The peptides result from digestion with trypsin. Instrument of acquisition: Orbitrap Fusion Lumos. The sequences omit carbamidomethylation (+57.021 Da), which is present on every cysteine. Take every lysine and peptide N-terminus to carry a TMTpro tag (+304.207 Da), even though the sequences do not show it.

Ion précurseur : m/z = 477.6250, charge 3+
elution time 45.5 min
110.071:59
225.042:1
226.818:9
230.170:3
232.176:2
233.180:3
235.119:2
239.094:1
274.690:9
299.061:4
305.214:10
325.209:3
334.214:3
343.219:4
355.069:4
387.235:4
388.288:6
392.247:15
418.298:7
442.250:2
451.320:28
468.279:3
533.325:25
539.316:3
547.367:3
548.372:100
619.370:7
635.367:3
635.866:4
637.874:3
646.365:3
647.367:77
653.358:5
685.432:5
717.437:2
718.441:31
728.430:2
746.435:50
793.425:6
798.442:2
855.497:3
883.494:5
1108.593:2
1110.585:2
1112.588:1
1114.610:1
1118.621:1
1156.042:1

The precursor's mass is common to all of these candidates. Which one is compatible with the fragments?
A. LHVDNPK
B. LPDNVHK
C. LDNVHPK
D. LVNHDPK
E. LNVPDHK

C, peptide LDNVHPK. Count of matched b and y ions: 6 for A, 2 for B, 11 for C, 6 for D and 2 for E.

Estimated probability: 0.99
Interpreted peaks: imm. H 110.071, internal-HP 235.119, y2(2+) 274.690, whole tag 305.214, y3(2+) 343.219, b1 418.298, b5(2+) 442.250, y1 451.320, b2 533.325, y2 548.372, a3 619.370, b3 647.367, y3 685.432, a4 718.441, b4-18 728.430, b4 746.435, a5 855.497, b5 883.494